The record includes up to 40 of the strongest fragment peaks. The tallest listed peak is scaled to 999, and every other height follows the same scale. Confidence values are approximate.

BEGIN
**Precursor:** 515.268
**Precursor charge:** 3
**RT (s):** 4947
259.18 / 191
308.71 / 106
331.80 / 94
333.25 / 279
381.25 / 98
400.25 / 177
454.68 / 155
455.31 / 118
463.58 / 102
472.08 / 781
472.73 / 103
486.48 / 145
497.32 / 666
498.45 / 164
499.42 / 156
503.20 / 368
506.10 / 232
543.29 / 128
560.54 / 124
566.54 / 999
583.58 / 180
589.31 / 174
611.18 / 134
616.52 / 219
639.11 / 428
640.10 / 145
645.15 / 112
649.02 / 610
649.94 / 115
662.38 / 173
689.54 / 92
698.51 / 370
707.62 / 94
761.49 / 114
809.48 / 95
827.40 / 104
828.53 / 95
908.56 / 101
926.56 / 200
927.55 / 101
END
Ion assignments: 472.73 [y(8) 2+], 566.54 [y(10) 2+ +TS], 689.54 [y(12) 2+ +NM], 645.15 [b(11) 2+]
Call: R[Label:13C(6)15N(4)]NMTSLDFAEITK[Label:13C(6)15N(2)]
ID confidence: 0.90
Theoretical neutral mass: 1542.7831 Da | Intensity explained: 15% | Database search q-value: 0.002 | Protein match: Large ribosomal subunit protein uL2 (rplB, A6QJ89) | Protein positions: 14-26 | Protein's organism: Staphylococcus aureus | Neutral mass: 1542.782 Da | Order taken from the database: N2-M3, T4-S5, L6-I11, T12-K13

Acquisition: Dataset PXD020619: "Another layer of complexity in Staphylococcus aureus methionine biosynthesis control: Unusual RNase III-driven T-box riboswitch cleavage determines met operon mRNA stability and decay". Sampled organism(s): Staphylococcus aureus subsp. aureus str. Newman. Proteolytic enzyme: trypsin. Which fragmentation method? CID. Expect fragment mass errors of up to 0.5 m/z.